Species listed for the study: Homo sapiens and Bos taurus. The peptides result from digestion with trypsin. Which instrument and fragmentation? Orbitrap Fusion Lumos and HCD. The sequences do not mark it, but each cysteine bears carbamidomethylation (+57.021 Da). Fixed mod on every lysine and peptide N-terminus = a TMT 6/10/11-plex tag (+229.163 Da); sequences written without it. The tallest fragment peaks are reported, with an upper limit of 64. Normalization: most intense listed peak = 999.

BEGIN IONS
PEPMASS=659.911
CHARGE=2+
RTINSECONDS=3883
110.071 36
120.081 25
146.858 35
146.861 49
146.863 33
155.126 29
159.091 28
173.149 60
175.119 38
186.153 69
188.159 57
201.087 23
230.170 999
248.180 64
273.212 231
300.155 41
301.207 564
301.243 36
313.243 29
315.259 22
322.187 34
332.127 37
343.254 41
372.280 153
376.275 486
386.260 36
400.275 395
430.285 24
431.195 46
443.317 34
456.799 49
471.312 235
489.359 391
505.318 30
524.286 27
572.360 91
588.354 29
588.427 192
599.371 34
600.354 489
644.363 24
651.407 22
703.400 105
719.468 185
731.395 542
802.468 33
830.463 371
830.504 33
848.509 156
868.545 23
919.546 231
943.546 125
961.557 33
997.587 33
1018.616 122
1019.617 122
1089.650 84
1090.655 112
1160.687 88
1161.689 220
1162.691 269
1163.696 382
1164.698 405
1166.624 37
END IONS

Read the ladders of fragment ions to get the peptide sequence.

Taking the precursor at m/z 659.911 with its charge of 2+, we get a neutral mass of 1317.807 Da.

Series: y; read from: C-terminus; start: water plus a proton (19.018):
y1 376.275: +357.257 = K(+229.16)
y2 489.359: +113.084 = L/I
y3 588.427: +99.068 = V
y4 719.468: +131.041 = M
y5 848.509: +129.041 = E
y6 919.546: +71.037 = A
y7 1018.616: +99.070 = V
The whole peptide (MH+) lies 300.20 above the last y ion, matching A with the terminal +229.16

b series, N-terminal end first, starting from the mass of a proton (1.007):
b1 301.207: +300.200 = A with the terminal +229.16
b2 400.275: +99.068 = V
b3 471.312: +71.037 = A
b4 600.354: +129.042 = E
b5 731.395: +131.041 = M
b6 830.463: +99.068 = V
b7 943.546: +113.083 = L/I
MH+ less water exceeds the last b ion by 357.26, corresponding to K(+229.16)

Calculated mass 1317.810 Da; matched peptide AVAEMVLK. These steps cannot tell L from I.

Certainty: very high, 99%
Fragment ions: 201.087 -> internal AE, 230.170 -> tag ion, 273.212 -> a1, 300.155 -> internal VAE, 301.207 -> b1, 332.127 -> internal AEM, 372.280 -> a2, 376.275 -> y1, 400.275 -> b2, 431.195 -> internal VAEM, 443.317 -> a3, 471.312 -> b3, 489.359 -> y2, 572.360 -> a4, 588.427 -> y3, 600.354 -> b4, 703.400 -> a5, 719.468 -> y4, 731.395 -> b5, 802.468 -> a6, 830.463 -> b6, 830.504 -> y5-H2O, 848.509 -> y5, 919.546 -> y6, 943.546 -> b7, 1018.616 -> y7, 1019.617 -> y7+i